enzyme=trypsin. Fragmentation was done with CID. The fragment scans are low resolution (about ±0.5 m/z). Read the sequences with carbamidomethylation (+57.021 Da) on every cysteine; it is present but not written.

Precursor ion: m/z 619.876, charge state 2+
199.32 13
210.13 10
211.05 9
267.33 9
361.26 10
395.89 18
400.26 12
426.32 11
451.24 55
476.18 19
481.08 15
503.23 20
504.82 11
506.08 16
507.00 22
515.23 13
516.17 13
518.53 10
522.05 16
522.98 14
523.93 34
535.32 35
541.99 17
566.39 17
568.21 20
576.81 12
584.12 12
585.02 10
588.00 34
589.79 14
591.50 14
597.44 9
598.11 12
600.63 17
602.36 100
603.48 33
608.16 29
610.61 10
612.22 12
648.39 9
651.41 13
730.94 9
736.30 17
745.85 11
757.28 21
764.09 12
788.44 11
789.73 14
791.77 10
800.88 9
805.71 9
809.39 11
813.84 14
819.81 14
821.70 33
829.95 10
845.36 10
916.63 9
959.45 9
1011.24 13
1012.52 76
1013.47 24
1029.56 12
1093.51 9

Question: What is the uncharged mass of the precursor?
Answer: The neutral mass is 1237.737 Da, from (m/z − 1.00728) × 2.

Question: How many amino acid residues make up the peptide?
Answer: 12 residues long.

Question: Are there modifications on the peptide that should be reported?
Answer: Yes: a heavy SILAC label on K12.

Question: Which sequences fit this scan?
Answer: ILFEITAGALGK[Label:13C(6)] (firm)

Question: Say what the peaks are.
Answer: 210.13 -> y2 | 451.24 -> y5 | 736.30 -> y8 | 1012.52 -> y10 | 503.23 -> b4 | 788.44 -> b7 | 845.36 -> b8 | 1029.56 -> b10 | 1013.47 -> y10 13C

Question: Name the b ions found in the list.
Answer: b4, b7, b8 and b10.

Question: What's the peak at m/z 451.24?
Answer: m/z 451.24 represents y5, namely the last 5 residues (GALGK), charge 1+.

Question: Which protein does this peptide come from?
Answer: Charged multivesicular body protein 3 (Chmp3, Q9CQ10), residues 168 to 179.